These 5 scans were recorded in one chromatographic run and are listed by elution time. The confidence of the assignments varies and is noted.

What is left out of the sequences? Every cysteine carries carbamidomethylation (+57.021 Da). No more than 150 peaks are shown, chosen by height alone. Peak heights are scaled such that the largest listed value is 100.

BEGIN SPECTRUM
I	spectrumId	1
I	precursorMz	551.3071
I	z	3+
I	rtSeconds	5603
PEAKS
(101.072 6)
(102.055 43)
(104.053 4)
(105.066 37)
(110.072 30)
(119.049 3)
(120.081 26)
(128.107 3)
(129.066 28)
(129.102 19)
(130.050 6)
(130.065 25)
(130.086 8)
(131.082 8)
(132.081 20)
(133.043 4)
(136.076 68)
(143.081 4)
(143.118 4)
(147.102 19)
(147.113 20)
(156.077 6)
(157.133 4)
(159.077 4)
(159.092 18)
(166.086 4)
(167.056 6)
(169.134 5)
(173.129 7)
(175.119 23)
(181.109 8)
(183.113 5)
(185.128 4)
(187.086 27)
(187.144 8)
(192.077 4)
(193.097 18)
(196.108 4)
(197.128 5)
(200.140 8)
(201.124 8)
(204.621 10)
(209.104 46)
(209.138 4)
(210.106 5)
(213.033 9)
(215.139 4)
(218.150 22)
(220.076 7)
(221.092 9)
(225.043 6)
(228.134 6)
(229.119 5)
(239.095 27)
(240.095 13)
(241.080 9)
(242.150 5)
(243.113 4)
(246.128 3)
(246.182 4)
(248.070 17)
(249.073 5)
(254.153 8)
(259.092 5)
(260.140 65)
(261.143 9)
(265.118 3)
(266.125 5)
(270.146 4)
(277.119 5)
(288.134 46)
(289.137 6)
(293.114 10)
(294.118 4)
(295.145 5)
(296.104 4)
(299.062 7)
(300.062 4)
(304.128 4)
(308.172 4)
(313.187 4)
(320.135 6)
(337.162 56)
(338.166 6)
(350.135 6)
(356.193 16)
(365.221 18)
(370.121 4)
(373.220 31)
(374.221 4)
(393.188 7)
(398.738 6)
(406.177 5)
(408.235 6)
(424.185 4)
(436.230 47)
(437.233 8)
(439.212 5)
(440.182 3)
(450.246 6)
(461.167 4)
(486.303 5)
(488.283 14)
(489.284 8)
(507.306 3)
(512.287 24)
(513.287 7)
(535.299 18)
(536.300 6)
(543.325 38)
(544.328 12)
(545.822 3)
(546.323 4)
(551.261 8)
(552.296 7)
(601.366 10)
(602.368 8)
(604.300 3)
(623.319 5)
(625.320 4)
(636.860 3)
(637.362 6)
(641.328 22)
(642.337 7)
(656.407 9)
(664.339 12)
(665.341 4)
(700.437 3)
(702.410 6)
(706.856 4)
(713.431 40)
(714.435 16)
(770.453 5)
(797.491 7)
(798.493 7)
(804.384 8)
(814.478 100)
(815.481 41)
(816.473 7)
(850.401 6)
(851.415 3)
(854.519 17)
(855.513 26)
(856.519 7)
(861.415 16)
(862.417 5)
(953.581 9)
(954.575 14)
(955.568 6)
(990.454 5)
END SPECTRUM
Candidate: SCLQAHVGPVIALER selected as M+2 [toss-up]
Peak identities:
immonium Q: 101.07
immonium E: 102.06
immonium H: 110.07
immonium C(cam): 133.04
y1: 175.12
a2: 220.08
b2: 248.07
b2 13C: 249.07
y4: 488.28
y4 13C: 489.28
y10 2+: 545.82
y10 2+ 13C: 546.32
y5: 601.37
y5 13C: 602.37
y12-NH3 2+: 636.86
y12-NH3 2+ 13C: 637.36
y6: 700.44
y7: 797.49
y7 13C: 798.49
y8: 854.52
y9: 953.58

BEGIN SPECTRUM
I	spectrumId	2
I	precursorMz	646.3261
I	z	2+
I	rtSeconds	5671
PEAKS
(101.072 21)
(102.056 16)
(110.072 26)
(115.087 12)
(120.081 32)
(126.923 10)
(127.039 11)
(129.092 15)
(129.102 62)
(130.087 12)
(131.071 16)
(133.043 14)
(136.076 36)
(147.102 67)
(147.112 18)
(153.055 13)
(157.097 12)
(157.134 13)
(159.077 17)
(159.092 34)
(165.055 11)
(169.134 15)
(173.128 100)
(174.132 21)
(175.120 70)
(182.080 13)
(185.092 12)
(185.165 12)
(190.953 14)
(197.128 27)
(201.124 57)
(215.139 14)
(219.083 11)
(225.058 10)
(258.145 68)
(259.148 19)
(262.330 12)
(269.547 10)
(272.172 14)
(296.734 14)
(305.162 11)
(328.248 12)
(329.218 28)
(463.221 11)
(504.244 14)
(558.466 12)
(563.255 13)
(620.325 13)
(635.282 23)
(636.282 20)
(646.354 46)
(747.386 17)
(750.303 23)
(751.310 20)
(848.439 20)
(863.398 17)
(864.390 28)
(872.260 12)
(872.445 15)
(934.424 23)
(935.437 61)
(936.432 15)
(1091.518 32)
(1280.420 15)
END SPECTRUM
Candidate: SLGVALDMAEER selected as M+1 [near certain]
Matched intensity: 33%
Cleavages seen: 8 of 11
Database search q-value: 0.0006
Peak identities:
immonium E: 102.06
a2: 173.13
a2 13C: 174.13
y1: 175.12
b2: 201.12
b3: 258.15
b3 13C: 259.15
y4: 504.24
y5: 635.28
y5 13C: 636.28
y6: 750.30
y6 13C: 751.31
y7: 863.40
y8: 934.42

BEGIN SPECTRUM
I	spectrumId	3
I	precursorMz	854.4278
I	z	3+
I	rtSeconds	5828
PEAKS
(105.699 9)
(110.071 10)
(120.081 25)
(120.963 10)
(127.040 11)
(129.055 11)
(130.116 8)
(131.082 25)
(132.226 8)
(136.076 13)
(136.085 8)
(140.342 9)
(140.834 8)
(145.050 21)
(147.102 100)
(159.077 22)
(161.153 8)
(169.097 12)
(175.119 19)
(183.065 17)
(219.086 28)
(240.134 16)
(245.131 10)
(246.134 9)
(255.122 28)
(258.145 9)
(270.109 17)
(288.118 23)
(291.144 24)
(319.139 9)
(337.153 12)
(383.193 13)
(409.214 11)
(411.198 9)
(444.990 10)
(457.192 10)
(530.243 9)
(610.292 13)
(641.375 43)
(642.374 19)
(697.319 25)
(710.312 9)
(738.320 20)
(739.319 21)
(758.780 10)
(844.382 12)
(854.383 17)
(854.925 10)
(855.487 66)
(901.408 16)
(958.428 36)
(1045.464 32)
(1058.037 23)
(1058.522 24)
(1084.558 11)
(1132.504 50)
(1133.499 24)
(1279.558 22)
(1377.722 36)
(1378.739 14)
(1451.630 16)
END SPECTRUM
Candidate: SAEASPGPGEYHPPVVTAGDPAGAGLR selected as M+1 [likely]
Peak identities:
immonium H: 110.07
a2: 131.08
immonium Y: 136.08
b2: 159.08
y1: 175.12
b3-H2O: 270.11
b3: 288.12
y7: 641.38
y7 13C: 642.37
b8: 697.32
y22 2+: 1058.04
y12: 1084.56

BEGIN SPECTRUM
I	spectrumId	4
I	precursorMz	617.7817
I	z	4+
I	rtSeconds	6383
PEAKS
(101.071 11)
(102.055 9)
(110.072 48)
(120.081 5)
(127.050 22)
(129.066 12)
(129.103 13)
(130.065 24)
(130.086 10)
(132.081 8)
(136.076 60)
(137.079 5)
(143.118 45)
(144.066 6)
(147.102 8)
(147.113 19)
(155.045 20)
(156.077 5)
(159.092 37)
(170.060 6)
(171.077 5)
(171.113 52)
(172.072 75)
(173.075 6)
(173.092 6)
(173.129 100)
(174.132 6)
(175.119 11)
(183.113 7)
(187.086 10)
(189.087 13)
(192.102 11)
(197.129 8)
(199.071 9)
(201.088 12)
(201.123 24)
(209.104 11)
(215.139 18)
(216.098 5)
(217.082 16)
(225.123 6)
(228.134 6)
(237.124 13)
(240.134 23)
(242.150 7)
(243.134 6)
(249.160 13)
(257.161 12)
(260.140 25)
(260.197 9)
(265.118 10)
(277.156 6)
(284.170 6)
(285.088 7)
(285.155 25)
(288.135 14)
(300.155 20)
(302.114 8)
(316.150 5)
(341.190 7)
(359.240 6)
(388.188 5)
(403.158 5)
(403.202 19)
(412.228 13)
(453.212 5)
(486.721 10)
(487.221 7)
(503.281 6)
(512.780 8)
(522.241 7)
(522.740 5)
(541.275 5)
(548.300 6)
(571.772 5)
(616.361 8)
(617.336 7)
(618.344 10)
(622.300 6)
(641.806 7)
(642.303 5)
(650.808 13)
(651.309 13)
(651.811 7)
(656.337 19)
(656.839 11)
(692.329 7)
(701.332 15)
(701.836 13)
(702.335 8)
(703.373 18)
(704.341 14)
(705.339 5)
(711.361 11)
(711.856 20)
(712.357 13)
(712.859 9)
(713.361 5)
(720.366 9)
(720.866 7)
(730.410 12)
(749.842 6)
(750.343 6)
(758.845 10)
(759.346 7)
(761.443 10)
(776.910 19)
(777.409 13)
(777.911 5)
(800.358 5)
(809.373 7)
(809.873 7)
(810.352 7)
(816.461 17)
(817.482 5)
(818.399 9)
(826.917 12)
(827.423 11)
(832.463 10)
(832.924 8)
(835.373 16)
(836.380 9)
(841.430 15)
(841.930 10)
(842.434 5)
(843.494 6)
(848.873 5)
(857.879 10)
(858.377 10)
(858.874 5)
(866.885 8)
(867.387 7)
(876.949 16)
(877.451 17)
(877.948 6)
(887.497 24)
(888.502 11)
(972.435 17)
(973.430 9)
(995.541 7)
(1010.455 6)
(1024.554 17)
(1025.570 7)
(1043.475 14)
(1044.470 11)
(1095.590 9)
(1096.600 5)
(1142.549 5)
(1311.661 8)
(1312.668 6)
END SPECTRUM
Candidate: GNLYTWDTDTGTVAHMYEAGHK selected as M+1 [near certain]
Matched intensity: 37%
Cleavages seen: 19 of 21
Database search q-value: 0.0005
Protein match: Ion transport domain-containing protein (CHLRE_10g434600v5, A0A2K3DA34)
Protein positions: 158-179
Protein's organism: Chlamydomonas reinhardtii
Peak identities:
immonium E: 102.06
immonium H: 110.07
y1-H2O: 129.10
y1-NH3: 130.09
immonium Y: 136.08
immonium Y 13C: 137.08
y1: 147.11
b2-NH3: 155.05
immonium W: 159.09
b2: 172.07
b2 13C: 173.08
a3: 257.16
y2: 284.17
b3: 285.16
y3: 341.19
internal TWD: 403.16
y4: 412.23
y8 2+: 486.72
y8 2+ 13C: 487.22
y9 2+: 522.24
y9 2+ 13C: 522.74
y5: 541.28
y10 2+: 571.77
y11 2+: 622.30
y12-H2O 2+: 641.81
y12-H2O 2+ 13C: 642.30
y12 2+: 650.81
y12 2+ 13C: 651.31
y12 2+ 13C2: 651.81
y13-H2O 2+: 692.33
y13 2+: 701.33
y13 2+ 13C: 701.84
y13 2+ 13C2: 702.34
y6: 704.34
y6 13C: 705.34
y14-H2O 2+: 749.84
y14-NH3 2+: 750.34
y14 2+: 758.85
y14 2+ 13C: 759.35
y15-H2O 2+: 800.36
y15 2+: 809.37
y15 2+ 13C: 809.87
y7: 835.37
y7 13C: 836.38
y16-H2O 2+: 857.88
y16-H2O 2+ 13C: 858.38
y16-H2O 2+ 13C2: 858.87
y16 2+: 866.89
y16 2+ 13C: 867.39
y8: 972.44
y18 2+: 1010.46
y9: 1043.48
y9 13C: 1044.47
y10: 1142.55

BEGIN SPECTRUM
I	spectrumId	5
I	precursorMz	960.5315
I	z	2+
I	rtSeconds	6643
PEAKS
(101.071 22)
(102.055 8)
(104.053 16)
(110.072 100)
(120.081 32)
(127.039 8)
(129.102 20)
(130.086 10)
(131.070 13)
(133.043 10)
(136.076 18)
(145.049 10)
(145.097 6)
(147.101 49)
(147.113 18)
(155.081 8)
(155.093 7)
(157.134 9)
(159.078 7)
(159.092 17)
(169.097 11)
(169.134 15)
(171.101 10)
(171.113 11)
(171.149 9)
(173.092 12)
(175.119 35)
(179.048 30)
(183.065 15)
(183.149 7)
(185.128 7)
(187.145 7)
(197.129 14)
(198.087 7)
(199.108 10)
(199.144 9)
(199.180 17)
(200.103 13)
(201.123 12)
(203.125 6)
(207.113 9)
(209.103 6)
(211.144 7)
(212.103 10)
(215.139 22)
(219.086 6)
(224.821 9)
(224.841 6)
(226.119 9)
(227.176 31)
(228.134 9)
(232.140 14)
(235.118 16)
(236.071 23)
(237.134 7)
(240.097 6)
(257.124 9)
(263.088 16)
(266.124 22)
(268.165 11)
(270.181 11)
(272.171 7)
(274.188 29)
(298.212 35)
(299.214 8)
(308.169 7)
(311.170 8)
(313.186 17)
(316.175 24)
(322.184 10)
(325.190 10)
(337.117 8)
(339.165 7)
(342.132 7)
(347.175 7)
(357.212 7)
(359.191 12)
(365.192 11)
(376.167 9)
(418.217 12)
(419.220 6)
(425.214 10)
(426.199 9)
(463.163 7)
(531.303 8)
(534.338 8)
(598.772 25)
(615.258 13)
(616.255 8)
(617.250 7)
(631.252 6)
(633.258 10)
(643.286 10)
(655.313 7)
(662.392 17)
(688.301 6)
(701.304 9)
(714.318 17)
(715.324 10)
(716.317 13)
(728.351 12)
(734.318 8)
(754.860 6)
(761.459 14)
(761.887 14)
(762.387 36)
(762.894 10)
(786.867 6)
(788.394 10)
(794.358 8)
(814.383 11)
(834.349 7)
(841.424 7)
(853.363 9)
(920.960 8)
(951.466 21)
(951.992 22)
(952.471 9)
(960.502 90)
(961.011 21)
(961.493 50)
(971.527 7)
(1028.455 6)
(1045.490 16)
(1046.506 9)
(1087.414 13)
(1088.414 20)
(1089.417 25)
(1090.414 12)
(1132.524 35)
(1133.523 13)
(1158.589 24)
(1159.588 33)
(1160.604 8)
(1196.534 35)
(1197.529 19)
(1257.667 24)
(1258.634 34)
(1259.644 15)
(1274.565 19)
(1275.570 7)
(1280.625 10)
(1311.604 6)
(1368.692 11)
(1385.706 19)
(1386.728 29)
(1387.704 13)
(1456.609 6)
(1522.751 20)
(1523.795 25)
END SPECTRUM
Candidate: IIAVHQVLQEQELWGR selected as M+1 [near certain]
Matched intensity: 27%
Cleavages seen: 12 of 15
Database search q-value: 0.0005
Protein match: histone deacetylase (CHLRE_11g467706v5, A0A2K3D7S0)
Protein positions: 164-179
Protein's organism: Chlamydomonas reinhardtii
Peak identities:
immonium Q: 101.07
immonium E: 102.06
immonium H: 110.07
immonium W: 159.09
y1: 175.12
a2: 199.18
b2: 227.18
y2: 232.14
b3: 298.21
b3 13C: 299.21
internal AVH: 308.17
internal VHQ: 365.19
y3: 418.22
y3 13C: 419.22
y4: 531.30
b5: 534.34
b6: 662.39
b7: 761.46
y12 2+: 761.89
y12 2+ 13C: 762.39
y12 2+ 13C2: 762.89
y6: 788.39
y8-NH3: 1028.46
y8: 1045.49
y9: 1158.59
y9 13C: 1159.59
y10: 1257.67
y11-NH3: 1368.69
y11: 1385.71
y12: 1522.75

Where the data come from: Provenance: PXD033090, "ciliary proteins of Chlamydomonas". Source organism: Chlamydomonas reinhardtii. Sample conditions: strain: 21gr (CC-1690, mt+); genotype: wild type; material: cilia. The proteins were cleaved with trypsin. Fragmentation: HCD; instrument: Q Exactive HF.